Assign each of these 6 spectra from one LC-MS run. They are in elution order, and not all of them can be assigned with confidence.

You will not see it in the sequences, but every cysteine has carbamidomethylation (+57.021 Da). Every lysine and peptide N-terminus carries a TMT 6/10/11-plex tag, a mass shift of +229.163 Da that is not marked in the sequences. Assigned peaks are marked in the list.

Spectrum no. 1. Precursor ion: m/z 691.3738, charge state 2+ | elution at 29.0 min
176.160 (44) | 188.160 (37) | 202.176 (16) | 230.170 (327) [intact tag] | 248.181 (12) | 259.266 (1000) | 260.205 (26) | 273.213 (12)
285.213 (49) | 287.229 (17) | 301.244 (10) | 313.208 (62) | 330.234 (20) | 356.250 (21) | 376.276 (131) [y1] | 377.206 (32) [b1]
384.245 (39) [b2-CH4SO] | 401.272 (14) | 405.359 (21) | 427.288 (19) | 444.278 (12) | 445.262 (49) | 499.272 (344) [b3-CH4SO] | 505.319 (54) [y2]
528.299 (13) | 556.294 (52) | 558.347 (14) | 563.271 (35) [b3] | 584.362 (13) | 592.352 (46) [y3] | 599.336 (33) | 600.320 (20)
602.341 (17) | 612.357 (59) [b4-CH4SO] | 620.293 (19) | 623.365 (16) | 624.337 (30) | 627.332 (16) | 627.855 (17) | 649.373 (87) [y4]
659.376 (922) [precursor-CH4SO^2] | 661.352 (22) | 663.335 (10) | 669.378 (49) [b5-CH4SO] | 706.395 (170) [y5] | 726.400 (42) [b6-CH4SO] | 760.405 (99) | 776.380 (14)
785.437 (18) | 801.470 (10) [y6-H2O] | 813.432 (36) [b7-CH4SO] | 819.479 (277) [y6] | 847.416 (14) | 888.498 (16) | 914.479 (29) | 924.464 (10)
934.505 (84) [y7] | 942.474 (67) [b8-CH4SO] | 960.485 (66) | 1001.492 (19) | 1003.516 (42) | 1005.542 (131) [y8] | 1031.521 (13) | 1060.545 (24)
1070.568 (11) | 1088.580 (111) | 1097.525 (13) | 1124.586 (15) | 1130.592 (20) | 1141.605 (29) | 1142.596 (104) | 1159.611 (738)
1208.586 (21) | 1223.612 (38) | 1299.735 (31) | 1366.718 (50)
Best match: M(+15.99)ADLGGSEK
Confidence in the match: 99%
Modifications: oxidation on M1
Intensity explained: 47%
Cleavages seen: 8 of 8
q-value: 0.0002

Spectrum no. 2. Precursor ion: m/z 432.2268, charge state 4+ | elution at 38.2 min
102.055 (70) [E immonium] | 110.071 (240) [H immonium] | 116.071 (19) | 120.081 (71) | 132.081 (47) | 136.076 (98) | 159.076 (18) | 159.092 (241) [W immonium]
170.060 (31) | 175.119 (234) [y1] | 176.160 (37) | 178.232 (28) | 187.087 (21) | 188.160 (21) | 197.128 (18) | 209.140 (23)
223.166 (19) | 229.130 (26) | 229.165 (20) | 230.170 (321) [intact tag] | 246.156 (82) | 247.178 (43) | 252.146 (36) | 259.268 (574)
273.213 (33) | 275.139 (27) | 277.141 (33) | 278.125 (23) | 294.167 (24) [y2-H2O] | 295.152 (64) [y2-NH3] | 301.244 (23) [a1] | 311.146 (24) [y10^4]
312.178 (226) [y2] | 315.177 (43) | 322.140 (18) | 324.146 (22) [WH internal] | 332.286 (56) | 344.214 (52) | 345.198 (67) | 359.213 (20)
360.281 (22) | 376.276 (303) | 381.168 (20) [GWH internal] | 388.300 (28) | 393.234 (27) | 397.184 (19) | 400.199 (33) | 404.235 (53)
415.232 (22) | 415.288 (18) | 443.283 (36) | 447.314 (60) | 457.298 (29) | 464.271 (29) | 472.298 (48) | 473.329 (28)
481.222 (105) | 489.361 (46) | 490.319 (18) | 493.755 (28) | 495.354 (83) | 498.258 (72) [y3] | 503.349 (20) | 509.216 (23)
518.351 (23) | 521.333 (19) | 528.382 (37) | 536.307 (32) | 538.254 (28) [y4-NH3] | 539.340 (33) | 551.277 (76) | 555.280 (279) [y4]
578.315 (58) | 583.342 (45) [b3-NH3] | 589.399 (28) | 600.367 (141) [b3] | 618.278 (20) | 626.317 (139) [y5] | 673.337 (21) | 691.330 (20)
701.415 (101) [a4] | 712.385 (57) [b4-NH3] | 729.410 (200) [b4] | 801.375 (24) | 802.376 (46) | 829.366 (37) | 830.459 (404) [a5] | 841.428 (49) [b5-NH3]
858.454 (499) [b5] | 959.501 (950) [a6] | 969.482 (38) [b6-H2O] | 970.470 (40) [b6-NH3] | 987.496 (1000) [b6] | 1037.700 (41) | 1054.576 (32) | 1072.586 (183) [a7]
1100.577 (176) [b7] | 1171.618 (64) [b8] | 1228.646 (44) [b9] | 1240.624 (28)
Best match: VRDEEELAGWHR
Confidence in the match: 99%
Modifications: only the fixed ones
Intensity explained: 65%
Cleavages seen: 10 of 11
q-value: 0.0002

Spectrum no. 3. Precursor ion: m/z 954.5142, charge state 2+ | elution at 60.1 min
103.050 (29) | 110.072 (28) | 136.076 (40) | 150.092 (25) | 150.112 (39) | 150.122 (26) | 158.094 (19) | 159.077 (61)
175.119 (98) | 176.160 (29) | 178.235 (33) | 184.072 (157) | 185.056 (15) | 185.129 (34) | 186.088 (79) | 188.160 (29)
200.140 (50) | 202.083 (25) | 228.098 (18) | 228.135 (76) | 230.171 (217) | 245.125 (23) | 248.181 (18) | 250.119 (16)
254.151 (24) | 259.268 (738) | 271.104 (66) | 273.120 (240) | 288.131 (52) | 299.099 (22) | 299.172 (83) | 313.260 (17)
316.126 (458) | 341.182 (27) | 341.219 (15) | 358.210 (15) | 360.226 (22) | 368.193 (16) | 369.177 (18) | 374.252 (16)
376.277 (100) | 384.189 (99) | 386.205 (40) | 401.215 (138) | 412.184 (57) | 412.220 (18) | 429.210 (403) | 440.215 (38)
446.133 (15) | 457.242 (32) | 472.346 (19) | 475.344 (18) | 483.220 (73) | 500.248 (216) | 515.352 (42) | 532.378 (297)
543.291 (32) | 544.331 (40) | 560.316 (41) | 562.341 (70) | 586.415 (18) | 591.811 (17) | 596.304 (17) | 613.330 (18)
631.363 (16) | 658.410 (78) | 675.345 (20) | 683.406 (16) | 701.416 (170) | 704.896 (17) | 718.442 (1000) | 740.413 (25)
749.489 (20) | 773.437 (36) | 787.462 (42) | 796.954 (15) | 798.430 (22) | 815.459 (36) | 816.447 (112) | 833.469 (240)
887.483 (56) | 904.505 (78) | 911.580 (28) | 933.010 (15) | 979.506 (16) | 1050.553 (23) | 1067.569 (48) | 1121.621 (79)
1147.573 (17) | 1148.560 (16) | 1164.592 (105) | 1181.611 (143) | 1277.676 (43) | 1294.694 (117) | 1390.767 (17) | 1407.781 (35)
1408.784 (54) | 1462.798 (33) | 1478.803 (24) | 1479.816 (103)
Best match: not identified

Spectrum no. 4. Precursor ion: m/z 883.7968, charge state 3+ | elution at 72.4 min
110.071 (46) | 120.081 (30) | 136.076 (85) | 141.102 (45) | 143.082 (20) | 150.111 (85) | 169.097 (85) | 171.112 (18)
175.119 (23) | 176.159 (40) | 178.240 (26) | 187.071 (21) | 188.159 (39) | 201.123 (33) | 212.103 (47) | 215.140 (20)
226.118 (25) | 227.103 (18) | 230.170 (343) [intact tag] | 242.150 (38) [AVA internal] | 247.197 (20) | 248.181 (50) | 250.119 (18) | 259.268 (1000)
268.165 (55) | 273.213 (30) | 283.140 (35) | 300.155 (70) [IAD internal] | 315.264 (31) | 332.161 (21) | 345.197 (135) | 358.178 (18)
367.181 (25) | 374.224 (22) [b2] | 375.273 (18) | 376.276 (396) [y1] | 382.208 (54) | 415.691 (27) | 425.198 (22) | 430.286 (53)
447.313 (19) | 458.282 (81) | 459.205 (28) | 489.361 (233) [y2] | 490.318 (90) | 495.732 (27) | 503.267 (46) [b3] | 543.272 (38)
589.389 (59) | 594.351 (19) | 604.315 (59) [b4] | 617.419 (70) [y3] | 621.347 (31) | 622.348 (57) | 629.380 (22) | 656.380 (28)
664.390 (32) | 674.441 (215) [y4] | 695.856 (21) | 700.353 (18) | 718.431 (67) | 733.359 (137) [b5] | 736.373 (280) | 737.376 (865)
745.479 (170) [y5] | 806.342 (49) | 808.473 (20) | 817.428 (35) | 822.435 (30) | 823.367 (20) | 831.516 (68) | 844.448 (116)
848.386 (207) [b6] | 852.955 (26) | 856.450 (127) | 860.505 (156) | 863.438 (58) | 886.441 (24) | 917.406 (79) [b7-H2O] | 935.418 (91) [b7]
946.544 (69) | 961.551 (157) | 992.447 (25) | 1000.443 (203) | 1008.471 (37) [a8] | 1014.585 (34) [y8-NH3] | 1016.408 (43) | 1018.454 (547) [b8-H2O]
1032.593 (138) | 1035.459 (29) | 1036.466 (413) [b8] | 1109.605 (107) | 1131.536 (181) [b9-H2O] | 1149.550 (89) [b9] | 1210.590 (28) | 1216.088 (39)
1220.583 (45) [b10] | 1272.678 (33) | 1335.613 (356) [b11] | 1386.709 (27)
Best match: SGETEDSTIADIAVATNAGQIK
Confidence in the match: 90%
Modifications: only the fixed ones
Intensity explained: 40%
Cleavages seen: 15 of 21
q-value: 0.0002

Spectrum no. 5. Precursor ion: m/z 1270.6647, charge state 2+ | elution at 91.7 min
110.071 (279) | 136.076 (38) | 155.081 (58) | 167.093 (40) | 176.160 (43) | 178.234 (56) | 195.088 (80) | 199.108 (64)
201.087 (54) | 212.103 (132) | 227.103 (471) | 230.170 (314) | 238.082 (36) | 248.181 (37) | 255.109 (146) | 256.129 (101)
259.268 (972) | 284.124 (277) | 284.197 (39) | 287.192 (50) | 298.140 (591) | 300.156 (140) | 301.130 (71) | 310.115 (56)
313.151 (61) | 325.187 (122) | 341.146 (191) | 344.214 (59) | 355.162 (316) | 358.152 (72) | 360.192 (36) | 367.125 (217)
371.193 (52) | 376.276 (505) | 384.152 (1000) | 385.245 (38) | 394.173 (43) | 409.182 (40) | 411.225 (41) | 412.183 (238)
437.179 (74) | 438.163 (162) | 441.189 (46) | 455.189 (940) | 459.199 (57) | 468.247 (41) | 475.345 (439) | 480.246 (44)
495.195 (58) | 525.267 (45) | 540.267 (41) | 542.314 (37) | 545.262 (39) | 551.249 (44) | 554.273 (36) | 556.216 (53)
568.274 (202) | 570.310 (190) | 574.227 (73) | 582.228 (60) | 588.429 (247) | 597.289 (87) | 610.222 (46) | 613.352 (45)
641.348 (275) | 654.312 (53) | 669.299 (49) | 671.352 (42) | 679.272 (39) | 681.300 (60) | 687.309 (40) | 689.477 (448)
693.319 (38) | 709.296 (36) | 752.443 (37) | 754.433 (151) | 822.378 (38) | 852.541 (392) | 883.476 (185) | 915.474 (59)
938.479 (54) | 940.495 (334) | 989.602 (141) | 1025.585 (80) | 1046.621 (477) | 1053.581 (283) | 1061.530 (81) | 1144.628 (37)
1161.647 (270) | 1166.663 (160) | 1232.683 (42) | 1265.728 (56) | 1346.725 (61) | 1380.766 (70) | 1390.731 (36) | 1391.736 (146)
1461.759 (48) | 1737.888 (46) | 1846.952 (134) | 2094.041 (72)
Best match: unknown

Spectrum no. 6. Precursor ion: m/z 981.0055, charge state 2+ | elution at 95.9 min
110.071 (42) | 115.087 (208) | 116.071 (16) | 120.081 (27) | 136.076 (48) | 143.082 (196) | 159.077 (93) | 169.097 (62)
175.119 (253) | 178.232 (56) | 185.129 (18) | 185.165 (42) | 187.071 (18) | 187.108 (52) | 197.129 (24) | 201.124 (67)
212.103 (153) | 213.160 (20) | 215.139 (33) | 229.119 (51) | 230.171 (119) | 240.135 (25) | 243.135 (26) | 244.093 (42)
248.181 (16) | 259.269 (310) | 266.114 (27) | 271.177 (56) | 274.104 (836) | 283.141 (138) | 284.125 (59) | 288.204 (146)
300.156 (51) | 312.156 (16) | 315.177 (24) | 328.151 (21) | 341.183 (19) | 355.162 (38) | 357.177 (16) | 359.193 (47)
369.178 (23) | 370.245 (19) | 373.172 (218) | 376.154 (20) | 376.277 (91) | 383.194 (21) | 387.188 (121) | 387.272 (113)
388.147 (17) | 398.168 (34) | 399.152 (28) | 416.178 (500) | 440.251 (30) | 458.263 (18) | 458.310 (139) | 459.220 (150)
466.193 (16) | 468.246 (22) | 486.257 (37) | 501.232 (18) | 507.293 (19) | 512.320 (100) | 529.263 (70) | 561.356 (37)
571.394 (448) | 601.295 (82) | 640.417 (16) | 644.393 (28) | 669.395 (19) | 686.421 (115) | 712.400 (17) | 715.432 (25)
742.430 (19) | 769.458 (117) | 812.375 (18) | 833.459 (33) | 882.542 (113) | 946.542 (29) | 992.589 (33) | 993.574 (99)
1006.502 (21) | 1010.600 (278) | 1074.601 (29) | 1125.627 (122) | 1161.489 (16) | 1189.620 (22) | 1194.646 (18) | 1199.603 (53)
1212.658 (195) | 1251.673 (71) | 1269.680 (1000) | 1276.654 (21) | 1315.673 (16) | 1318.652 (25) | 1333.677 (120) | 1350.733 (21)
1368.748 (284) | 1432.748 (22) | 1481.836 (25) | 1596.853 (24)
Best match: none found

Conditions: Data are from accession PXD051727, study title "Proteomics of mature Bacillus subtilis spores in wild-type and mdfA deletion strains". Organism(s): Bacillus subtilis PY79. Experimental condition: strain: PY79; material: mature spores; extract: high pH reversed-phase peptide fraction; fraction: 2. Digestion protease: trypsin. Instrument of acquisition: Orbitrap Fusion.